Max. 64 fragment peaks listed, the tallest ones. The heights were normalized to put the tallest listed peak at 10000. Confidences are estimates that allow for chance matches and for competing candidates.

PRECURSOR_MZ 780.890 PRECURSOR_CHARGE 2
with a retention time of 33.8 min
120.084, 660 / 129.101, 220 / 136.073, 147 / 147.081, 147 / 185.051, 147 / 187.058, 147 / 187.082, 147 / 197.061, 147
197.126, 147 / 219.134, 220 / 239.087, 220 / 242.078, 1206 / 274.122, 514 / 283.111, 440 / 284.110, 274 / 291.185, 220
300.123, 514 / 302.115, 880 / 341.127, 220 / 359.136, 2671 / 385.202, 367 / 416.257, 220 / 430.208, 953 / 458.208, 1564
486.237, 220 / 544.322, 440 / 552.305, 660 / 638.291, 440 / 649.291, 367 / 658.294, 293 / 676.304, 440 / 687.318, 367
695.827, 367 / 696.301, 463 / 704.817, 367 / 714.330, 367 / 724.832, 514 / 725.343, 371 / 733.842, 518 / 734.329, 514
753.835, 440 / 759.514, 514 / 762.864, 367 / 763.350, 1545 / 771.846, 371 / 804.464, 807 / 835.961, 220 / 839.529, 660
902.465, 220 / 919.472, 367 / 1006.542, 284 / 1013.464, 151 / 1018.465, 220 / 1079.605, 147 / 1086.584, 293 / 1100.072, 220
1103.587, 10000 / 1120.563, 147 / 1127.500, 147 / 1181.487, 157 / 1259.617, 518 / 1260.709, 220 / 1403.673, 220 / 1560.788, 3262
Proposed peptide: DWGVPSDLFGALAGR [strong]
PTMs: none
Formula: C71H105N19O21
Monoisotopic mass: 1559.7732 Da
Explained intensity: 56%
Measured neutral mass: 1559.765 Da
Peak labels: y4 (416.257), y6 (544.322), y8 (804.464), y10 (1006.542), y11 (1103.587), y11²⁺ (552.305), b2 (302.115), b3 (359.136), b4 (458.208), y9-NH3 (902.465), b3-H2O (341.127), b11-H2O (1127.500), a2 (274.122), a4 (430.208), prec (1560.788)

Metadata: Recorded for this sample: organism: Physcomitrella patens. Digestion was done with trypsin. Mass spectrometer used: TripleTOF 5600.